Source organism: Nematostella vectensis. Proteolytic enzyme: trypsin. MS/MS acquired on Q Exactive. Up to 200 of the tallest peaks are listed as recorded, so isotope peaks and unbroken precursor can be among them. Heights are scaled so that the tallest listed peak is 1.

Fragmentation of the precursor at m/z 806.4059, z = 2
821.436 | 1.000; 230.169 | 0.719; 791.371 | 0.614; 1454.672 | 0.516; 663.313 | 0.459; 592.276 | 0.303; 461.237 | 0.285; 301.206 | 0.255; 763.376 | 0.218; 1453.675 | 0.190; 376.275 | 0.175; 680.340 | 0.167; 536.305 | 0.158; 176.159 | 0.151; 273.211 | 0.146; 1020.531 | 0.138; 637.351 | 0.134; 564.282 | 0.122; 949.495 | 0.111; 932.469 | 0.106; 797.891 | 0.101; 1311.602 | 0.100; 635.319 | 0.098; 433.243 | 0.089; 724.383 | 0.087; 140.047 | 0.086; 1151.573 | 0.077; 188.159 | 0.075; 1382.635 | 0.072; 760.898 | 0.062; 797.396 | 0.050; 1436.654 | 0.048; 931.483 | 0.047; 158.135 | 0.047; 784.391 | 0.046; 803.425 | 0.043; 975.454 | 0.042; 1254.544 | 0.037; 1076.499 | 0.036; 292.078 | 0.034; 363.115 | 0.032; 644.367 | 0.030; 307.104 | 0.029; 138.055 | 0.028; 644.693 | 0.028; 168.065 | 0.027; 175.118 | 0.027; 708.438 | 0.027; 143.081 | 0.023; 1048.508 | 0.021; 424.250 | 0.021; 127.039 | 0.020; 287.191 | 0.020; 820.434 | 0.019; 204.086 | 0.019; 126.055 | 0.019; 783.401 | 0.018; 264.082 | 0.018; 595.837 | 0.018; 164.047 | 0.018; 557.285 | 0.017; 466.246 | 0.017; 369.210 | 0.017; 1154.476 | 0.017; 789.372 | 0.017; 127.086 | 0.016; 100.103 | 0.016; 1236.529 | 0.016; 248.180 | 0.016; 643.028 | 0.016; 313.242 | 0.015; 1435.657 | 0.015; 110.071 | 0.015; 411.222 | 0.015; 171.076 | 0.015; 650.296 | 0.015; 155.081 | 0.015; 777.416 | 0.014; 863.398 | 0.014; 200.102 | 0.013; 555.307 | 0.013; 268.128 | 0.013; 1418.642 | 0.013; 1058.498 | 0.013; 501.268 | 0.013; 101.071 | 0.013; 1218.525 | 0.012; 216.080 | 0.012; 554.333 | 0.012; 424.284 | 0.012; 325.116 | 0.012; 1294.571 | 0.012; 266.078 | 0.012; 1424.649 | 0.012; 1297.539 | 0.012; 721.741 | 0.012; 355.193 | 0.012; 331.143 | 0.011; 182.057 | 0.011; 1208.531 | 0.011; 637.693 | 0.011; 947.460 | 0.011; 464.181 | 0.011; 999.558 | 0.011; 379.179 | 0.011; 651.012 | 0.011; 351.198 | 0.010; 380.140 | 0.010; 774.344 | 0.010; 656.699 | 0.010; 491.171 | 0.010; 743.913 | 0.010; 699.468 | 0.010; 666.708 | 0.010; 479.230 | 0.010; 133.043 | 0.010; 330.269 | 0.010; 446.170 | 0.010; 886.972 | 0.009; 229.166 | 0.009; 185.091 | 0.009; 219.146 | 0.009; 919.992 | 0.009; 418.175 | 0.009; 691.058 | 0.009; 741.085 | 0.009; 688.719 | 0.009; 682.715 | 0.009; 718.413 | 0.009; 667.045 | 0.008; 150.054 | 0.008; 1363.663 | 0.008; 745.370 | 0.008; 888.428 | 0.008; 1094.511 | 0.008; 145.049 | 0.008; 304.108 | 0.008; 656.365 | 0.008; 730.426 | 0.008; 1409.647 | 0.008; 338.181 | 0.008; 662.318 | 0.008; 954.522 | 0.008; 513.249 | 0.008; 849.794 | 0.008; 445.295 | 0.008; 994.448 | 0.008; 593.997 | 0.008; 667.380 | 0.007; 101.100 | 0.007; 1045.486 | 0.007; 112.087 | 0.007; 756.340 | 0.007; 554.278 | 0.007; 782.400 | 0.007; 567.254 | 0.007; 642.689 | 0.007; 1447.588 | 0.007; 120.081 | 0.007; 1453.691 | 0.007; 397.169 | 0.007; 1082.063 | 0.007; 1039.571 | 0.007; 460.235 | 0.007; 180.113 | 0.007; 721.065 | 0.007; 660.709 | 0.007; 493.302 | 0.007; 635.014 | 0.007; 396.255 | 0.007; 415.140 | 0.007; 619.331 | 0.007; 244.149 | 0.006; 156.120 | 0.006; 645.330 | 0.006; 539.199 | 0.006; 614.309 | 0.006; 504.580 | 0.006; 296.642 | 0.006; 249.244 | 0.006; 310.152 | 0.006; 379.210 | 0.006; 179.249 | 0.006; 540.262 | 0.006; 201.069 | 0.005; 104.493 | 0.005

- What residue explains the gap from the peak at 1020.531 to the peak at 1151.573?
  The two peaks differ by 131.042; this matches methionine (M), residue mass 131.040.

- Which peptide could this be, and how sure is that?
  (tmt)-AC(cam)MAQPSTC(cam)K(tmt)
ID confidence: 0.99

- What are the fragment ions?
  101.07 -> imm. Q | 133.04 -> imm. C(cam) | 185.09 -> internal-PS | 200.10 -> internal-AQ | 230.17 -> cleaved tag | 264.08 -> internal-C(cam)M-CO | 273.21 -> a1 | 292.08 -> internal-C(cam)M | 301.21 -> b1 | 331.14 -> internal-MAQ | 363.12 -> internal-C(cam)MA | 376.28 -> y1 | 411.22 -> y5++ | 433.24 -> a2 | 446.17 -> internal-PSTC(cam) | 461.24 -> b2 | 466.25 -> y6-H2O++ | 491.17 -> internal-C(cam)MAQ | 536.31 -> y2 | 564.28 -> a3 | 592.28 -> b3 | 635.32 -> a4 | 637.35 -> y3 | 663.31 -> b4 | 724.38 -> y4 | 763.38 -> a5 | 774.34 -> b5-NH3 | 791.37 -> b5 | 797.40 -> parent-H2O++ | 797.89 -> parent-NH3++ | 803.43 -> y5-H2O | 821.44 -> y5 | 888.43 -> b6 | 931.48 -> y6-H2O | 932.47 -> y6-NH3 | 947.46 -> a7 | 949.50 -> y6 | 975.45 -> b7 | 1020.53 -> y7 | 1048.51 -> a8 | 1058.50 -> b8-H2O | 1076.50 -> b8 | 1151.57 -> y8 | 1208.53 -> a9 | 1218.53 -> b9-H2O | 1236.53 -> b9 | 1294.57 -> y9-NH3 | 1311.60 -> y9

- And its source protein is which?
  Uncharacterized protein (NEMVEDRAFT_v1g177334, A7RFX6), residues 185 to 194.

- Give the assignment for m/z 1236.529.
  The peak at m/z 1236.529 is assigned to b9, which represents the first 9 residues (ACMAQPSTC), charge 1+.